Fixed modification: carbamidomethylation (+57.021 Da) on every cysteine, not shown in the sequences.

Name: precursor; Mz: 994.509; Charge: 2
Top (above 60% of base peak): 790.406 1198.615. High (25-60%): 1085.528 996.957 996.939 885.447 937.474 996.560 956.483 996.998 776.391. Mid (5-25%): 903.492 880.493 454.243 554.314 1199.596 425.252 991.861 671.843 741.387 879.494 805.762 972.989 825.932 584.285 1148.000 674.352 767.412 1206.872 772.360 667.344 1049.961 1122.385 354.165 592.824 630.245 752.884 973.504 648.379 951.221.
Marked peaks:
ion	m/z
y7	790.406
b11	1198.615
b10	1085.528
b8	885.447
b9	956.483
y8	903.492
b7	772.360
Shortlist: {"EALAQCVLAEIPQQVVGY": "90%"}
Modified residues: only the fixed ones | Chemical formula: C88H142N22O28S | Calculated mass: 1987.0085 Da | Share of listed intensity explained: 32% | Cleavages seen: 5 of 17 | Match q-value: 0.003 | From protein: Copine-3 (CPNE3, O75131) | Protein positions: 501-518 | Taxon: Homo sapiens | Peptide ends: one end was not made by the enzyme | Order not shown by the fragments: E1-V7, P12-Y18

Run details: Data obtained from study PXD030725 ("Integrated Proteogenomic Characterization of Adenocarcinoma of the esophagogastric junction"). The sample comes from Homo sapiens. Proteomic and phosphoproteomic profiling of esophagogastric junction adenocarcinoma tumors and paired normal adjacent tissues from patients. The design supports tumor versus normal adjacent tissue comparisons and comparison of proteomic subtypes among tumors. Recorded for this sample: material: esophagogastric junction tissue. Proteins were proteolysed with trypsin. Spectrometer: autoflex.